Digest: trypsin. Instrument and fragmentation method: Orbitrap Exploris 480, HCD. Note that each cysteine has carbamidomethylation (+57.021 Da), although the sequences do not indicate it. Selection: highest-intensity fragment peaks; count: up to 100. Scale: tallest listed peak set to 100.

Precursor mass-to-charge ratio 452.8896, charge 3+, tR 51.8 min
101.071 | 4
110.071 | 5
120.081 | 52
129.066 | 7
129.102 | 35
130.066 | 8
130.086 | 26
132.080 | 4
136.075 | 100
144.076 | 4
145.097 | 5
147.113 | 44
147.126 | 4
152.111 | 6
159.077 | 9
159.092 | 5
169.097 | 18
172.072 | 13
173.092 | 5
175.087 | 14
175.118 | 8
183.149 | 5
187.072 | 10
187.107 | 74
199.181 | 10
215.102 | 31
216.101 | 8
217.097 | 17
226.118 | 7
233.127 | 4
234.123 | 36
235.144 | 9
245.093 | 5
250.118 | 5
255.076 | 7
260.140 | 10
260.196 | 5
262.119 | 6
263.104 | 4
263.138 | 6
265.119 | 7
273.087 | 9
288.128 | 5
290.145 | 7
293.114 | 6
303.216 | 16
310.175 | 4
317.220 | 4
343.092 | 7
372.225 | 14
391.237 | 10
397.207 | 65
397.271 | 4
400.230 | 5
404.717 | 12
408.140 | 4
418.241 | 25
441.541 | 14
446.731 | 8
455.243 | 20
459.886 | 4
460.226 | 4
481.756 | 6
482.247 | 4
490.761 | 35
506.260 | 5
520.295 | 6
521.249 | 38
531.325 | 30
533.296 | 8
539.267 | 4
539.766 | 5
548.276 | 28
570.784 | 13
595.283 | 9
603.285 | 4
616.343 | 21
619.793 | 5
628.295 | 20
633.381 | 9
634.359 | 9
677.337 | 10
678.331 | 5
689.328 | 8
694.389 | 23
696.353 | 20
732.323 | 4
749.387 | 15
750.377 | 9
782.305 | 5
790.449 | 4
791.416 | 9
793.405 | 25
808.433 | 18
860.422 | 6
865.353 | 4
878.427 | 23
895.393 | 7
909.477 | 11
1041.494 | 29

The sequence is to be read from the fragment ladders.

The precursor sits at m/z 452.8896 with charge 3+, so the neutral mass is 1355.647 Da.

For the y series, read from the C-terminus and start from water plus a proton (19.018):
y1 147.113: +128.095 = K
y2 303.216: +156.103 = R
y3 418.241: +115.025 = D
y4 531.325: +113.084 = L/I
y5 694.389: +163.064 = Y
y6 808.433: +114.044 = N
y7 909.477: +101.044 = T
Whole peptide (MH+) minus the last y ion: 447.18 = an open gap

Result: [447.18 Da]TNYLDRK, incomplete where a mass is shown. Each L may be isoleucine.

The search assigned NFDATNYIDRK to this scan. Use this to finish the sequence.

NFDA accounts for the 447.18 gap (calc. 447.175).
Total: 1355.647 Da calculated, 1355.647 Da from the precursor.

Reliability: 99%
Assignments: 147.113 -> y1, 303.216 -> y2, 152.111 -> y2 2+, 418.241 -> y3, 531.325 -> y4, 694.389 -> y5, 808.433 -> y6, 404.717 -> y6 2+, 909.477 -> y7, 455.243 -> y7 2+, 490.761 -> y8 2+, 548.276 -> y9 2+, 262.119 -> b2, 129.102 -> y1-H2O, 130.086 -> y1-NH3, 400.230 -> y3-H2O, 446.731 -> y7-NH3 2+, 481.756 -> y8-H2O 2+, 482.247 -> y8-NH3 2+, 539.267 -> y9-H2O 2+, 539.766 -> y9-NH3 2+, 245.093 -> b2-NH3, 234.123 -> a2, 120.081 -> immonium F, 136.075 -> immonium Y
Likely also present: VDVYEDKDMLK (3+, m/z 452.22): 215.102 -> b2, 260.196 -> y2, 391.237 -> y3, 634.359 -> y5, 749.387 -> y6, 878.427 -> y7, 1041.494 -> y8